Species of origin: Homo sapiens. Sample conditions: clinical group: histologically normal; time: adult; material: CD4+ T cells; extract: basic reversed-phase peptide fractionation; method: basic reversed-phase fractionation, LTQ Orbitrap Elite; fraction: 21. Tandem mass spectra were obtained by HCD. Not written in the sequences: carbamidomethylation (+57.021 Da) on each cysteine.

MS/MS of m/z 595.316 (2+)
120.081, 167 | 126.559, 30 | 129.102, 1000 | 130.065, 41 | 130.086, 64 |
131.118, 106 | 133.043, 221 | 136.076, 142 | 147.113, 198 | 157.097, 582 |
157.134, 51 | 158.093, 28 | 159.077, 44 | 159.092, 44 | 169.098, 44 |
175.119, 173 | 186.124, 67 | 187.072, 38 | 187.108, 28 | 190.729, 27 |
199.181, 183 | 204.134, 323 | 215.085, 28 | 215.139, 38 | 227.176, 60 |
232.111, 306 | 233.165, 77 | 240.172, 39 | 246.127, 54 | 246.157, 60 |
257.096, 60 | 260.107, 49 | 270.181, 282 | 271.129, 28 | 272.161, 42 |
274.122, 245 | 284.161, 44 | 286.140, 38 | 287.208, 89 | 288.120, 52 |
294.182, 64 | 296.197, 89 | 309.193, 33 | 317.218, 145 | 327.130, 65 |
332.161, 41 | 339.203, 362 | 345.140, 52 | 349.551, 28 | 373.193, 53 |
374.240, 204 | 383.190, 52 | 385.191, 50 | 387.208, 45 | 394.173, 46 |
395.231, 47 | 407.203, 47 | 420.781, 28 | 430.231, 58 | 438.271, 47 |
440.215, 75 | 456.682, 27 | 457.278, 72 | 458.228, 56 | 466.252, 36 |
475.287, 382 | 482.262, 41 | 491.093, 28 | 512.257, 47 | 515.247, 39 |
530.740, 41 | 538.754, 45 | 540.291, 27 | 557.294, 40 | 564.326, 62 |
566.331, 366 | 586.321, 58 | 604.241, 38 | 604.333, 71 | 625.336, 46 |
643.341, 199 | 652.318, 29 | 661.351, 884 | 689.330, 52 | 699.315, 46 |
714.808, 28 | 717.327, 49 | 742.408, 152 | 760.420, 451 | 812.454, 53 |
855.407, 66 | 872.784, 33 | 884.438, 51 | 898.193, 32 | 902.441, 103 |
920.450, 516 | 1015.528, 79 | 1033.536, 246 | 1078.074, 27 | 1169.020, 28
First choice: (carb)-ILCVGETGIGK
Posterior probability: 70%
Close rivals: (carb)-ILCVGETGLGK (30%)
Leucine and isoleucine cannot be told apart here.
Measured neutral mass: 1188.617 Da
Peak assignments for the first candidate:
  129.102 a1
  661.351 y7
  157.097 b1
  920.450 y9
  760.420 y8
  475.287 y5
  204.134 y2
  232.111 int CV-28
  270.181 b2
  1033.536 y10
  274.122 int LC
  133.043 imm(C(cam))
  374.240 y4
  643.341 y7-18
  147.113 y1
  742.408 y8-18
  317.218 y3
  902.441 y9-18
  1015.528 y10-18
  457.278 y5-18
  604.333 y6
  186.124 y2-18
  855.407 b8-18
  130.086 y1-17
  246.127 int LC-28
  373.193 int LCV
  288.120 int GET
  345.140 int GETG
  260.107 int CV
  159.077 int TG
  272.161 int TGI
  286.140 int VGE
  187.072 int GE
  187.108 y2-17